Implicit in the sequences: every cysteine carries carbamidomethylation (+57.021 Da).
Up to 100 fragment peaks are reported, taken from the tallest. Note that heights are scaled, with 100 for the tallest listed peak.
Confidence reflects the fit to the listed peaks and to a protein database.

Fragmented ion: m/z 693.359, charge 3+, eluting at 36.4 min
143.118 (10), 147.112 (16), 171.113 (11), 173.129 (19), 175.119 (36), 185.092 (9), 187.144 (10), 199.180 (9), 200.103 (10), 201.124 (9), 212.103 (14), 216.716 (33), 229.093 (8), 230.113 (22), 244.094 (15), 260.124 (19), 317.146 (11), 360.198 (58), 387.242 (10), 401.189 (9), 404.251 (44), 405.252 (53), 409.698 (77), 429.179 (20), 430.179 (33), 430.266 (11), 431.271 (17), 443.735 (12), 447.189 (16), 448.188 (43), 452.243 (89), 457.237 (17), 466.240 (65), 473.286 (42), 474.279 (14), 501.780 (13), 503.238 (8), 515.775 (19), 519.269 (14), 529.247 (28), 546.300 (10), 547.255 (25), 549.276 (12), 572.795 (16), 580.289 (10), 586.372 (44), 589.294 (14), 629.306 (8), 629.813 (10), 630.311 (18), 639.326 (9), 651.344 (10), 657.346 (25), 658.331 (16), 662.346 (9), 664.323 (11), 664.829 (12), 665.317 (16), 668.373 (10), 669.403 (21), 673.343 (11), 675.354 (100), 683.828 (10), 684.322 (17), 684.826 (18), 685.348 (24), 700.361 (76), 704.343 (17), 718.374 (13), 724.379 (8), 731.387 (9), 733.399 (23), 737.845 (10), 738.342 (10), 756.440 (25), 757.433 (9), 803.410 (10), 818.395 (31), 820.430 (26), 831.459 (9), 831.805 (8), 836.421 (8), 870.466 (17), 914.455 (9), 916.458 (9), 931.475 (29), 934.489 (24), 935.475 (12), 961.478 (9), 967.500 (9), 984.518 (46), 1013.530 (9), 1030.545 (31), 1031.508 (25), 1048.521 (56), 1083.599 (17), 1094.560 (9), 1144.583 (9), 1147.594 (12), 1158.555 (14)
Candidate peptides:
1) GATLSHHNIVNNSM[Oxidation]LIGQR (0.99)
Mods: oxidation on M14
Calculated mass: 2077.0487 Da
Share of listed intensity explained: 43%
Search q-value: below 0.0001
Species: Mus musculus
Measured neutral mass: 2077.055 Da
Residues whose order the peaks leave open: G1-T3, L4-H7, G17-Q18
Fragment annotation: y1+ 175.119, y3+ 360.198, y4+ 473.286, y5+ 586.372, y6+ 733.399, y7+ 820.430, y8+ 934.489, y9+ 1048.521, y10+ 1147.594, b3+ 230.113, b7+ 704.343, b8+ 818.395, b8++ 409.698, b9+ 931.475, b9++ 466.240, b10+ 1030.545, b10++ 515.775, b11+ 1144.583, b11++ 572.795, b12++ 629.813, b13++ 673.343, y6-CH4SO+ 669.403, y7-CH4SO+ 756.440, y7-NH3+ 803.410, y8-H2O+ 916.458, y9-CH4SO+ 984.518, y9-NH3+ 1031.508, b3-H2O+ 212.103, b6-H2O+ 549.276, b8-NH3++ 401.189, b9-NH3+ 914.455, b9-H2O++ 457.237, b10-NH3+ 1013.530, b13-H2O++ 664.323, b13-NH3++ 664.829, b14-H2O++ 737.845, b14-NH3++ 738.342

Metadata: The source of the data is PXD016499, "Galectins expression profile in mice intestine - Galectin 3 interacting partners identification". The sample under study is from Mus musculus. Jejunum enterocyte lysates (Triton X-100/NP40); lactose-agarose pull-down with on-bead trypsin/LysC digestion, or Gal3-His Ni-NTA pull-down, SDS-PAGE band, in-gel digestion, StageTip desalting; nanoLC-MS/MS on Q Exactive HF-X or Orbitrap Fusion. Recorded for this sample: strain: C57BL/6; material: jejunum enterocytes. Protease: trypsin. Fragmentation | HCD.